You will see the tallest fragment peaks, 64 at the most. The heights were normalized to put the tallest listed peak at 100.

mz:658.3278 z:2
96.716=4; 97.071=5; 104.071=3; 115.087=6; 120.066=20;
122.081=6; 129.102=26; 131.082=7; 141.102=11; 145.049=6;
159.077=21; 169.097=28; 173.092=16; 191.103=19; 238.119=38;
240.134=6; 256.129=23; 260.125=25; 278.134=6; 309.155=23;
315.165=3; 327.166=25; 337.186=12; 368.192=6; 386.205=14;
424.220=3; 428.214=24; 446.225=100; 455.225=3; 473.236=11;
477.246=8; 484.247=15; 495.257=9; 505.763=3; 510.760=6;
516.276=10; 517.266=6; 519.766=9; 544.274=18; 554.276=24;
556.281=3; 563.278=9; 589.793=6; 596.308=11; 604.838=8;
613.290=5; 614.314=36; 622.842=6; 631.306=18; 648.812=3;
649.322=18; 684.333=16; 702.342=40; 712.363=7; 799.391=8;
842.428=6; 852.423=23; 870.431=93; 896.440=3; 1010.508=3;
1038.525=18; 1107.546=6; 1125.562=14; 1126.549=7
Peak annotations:
120.066: y1
191.103: y2
278.134: y3
446.225: y5
517.266: y6
614.314: y7
315.165: b3
386.205: b4
473.236: b5
544.274: b6
631.306: b7
702.342: b8
799.391: b9
870.431: b10
484.247: b11^2
1038.525: b12
519.766: b12^2
1125.562: b13
563.278: b13^2
173.092: y2-18
260.125: y3-18
428.214: y5-18
596.308: y7-18
368.192: b4-18
455.225: b5-18
613.290: b7-18
684.333: b8-18
852.423: b10-18
510.760: b12-18^2
1107.546: b13-18
554.276: b13-18^2
589.793: b14-18^2
159.077: a2
516.276: a6
649.322: precursor-18^2
141.102: internal AP-28
169.097: internal AP
238.119: internal SAP-18
240.134: internal APA
256.129: internal SAP
327.166: internal ASAP
337.186: internal APAP
424.220: internal PAPAS
495.257: internal PAPASA
Best match: ADKASASAPAPASAT 99%
Calculated mass: 1314.6416 Da
Mass error: -0.4 ppm
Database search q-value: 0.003
Source protein: Integral membrane protein 2C (ITM2C, Q9NQX7)
Location: 18-32
Neutral mass: 1314.641 Da
Residues the ladder does not order: A1-K3

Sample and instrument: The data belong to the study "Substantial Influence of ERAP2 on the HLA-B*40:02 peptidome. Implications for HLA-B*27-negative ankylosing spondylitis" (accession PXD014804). The origin of the sample is Homo sapiens. Conditions of this sample: strain: HMy2.C1R transfected with HLA-B*40:02; material: B lymphoblastoid cells; extract: HLA class I-bound peptides (W6/32 immunoaffinity, acid elution). The peptides under study were measured in the absence of a protease digestion step. Which instrument and fragmentation? Q Exactive and HCD.